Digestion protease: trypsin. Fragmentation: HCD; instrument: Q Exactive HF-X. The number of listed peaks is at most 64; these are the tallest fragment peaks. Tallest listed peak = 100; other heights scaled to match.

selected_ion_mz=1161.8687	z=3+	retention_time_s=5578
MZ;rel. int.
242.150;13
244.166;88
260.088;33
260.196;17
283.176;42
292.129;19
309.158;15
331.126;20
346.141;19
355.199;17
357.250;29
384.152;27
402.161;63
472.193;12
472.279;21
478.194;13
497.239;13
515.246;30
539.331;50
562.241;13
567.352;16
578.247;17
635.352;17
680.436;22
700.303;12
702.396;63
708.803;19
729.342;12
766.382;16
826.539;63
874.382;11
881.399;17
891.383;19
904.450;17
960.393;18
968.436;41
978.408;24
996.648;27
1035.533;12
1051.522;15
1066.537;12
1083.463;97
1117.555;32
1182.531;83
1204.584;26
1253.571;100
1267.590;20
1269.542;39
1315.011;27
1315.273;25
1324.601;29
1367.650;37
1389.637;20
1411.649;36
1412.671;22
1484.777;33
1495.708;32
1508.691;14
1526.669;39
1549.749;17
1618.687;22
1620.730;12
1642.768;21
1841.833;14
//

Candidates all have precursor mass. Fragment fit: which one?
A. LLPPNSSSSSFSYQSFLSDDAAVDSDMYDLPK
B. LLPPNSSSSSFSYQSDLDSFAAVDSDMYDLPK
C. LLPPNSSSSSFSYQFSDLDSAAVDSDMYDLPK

Answer C: LLPPNSSSSSFSYQFSDLDSAAVDSDMYDLPK.

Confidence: 99%
Peak identities: 242.15 = AAV internal | 244.17 = y2 | 292.13 = YQ internal | 309.16 = PPN internal | 357.25 = y3 | 472.28 = y4 | 478.19 = QFSD internal | 766.38 = y6 | 881.40 = y7 | 968.44 = y8 | 1083.46 = y9 | 1117.56 = b11 | 1182.53 = y10 | 1204.58 = b12 | 1253.57 = y11 | 1324.60 = y12 | 1367.65 = b13 | 1411.65 = y13 | 1495.71 = b14 | 1526.67 = y14 | 1642.77 = b15 | 1841.83 = y17